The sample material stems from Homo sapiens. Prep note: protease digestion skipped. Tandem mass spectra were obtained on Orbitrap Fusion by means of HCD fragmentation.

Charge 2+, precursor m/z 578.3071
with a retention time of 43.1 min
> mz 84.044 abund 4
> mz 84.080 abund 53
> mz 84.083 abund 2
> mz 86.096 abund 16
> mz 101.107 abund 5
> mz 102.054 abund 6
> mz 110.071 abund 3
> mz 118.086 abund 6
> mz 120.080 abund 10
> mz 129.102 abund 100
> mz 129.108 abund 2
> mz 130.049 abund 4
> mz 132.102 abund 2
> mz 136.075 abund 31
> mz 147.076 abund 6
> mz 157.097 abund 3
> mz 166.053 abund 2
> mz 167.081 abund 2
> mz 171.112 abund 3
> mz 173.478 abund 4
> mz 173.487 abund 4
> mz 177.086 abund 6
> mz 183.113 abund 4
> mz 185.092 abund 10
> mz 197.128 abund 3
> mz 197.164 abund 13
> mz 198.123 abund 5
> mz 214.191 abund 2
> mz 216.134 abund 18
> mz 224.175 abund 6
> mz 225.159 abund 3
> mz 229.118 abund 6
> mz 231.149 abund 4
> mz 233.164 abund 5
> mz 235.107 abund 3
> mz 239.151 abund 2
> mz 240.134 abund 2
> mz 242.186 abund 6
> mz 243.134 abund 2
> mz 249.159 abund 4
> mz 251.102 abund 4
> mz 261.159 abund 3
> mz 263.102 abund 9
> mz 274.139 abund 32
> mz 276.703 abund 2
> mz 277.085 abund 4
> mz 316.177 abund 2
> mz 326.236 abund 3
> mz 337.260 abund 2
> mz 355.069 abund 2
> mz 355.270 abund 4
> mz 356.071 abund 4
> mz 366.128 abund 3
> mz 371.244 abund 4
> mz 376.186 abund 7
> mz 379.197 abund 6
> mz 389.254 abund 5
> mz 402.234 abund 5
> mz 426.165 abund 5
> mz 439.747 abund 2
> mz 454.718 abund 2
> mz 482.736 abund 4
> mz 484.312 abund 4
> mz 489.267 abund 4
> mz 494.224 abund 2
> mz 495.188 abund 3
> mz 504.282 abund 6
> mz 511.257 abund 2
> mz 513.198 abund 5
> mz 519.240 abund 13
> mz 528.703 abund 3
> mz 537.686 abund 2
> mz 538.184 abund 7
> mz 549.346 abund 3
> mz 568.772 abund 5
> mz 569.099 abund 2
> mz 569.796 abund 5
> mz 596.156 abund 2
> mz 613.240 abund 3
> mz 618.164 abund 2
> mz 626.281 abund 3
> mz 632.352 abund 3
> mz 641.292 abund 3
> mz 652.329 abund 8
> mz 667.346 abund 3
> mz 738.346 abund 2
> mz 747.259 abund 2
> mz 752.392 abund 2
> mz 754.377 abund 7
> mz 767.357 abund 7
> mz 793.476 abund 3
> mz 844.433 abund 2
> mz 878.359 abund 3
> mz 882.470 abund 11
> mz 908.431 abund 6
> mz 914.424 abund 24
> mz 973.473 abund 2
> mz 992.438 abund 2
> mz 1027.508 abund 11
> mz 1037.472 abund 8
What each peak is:
177.086  y2+ +SA
274.139  y3+ +P
402.234  y4+ +K
489.267  y5+ +S
652.329  y6+ +Y
767.357  y7+ +D
914.424  y8+ +F
1027.508  y9+ +L
242.186  b2+ +KL
389.254  b3+ +F
504.282  b4+ +D
667.346  b5+ +Y
754.377  b6+ +S
882.470  b7+ +K
224.175  b2-H2O+
225.159  b2-NH3+
371.244  b3-H2O+
101.107  a1+
214.191  a2+
569.796  p-NH3++
366.128  internal-DYS
376.186  internal-LFD
379.197  internal-YSK
426.165  internal-FDY
494.224  internal-DYSK
513.198  internal-FDYS
84.080  K-NH3 immonium
86.096  L/I immonium
120.080  F immonium
136.075  Y immonium
Top hit: KLFDYSKPSA
Estimated probability: 99%
Chemical formula: C54H82N12O16; Explained intensity: 44%; Bonds covered: 8 of 9; From protein: Cleavage stimulation factor subunit 1 (CSTF1, Q05048); Protein's organism: Homo sapiens; Neutral mass: 1154.600 Da; Order not fixed by the main ion series: S9-A10